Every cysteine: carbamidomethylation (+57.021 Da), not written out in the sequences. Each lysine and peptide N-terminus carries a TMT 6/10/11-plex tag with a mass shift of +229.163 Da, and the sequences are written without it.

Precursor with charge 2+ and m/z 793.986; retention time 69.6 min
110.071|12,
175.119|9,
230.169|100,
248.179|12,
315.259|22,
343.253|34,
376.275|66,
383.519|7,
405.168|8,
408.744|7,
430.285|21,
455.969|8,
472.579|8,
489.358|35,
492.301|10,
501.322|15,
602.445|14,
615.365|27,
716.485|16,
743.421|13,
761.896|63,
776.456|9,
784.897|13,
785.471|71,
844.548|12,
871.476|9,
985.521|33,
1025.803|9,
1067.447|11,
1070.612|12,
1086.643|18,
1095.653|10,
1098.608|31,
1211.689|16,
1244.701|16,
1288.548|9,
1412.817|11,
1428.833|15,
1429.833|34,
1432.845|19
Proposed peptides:
1) LSANQQNILK, almost certain
Calculated mass: 1585.9557 Da | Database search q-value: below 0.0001 | Protein: Transmembrane protein 33 (TMEM33, A0ABI7Y8E4) | Species: Felis catus
Fragment annotation:
376.275: y1
489.358: y2
602.445: y3
716.485: y4
844.548: y5
1086.643: y7
1244.701: y9
343.253: b1
430.285: b2
501.322: b3
615.365: b4
743.421: b5
871.476: b6
985.521: b7
1098.608: b8
1211.689: b9
315.259: a1
1070.612: a8
785.471: parent-NH3++
230.169: cleaved tag

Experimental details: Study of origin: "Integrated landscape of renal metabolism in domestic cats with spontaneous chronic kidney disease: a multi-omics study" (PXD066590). Sample organism: Felis catus. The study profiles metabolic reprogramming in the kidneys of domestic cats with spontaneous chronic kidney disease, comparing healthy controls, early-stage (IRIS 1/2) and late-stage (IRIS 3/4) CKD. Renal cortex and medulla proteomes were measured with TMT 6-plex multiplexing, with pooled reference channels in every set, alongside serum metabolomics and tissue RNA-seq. Conditions of this sample: material: kidney cortex. Digestion of the proteins employed trypsin. Instrument for these spectra: Orbitrap Fusion Lumos.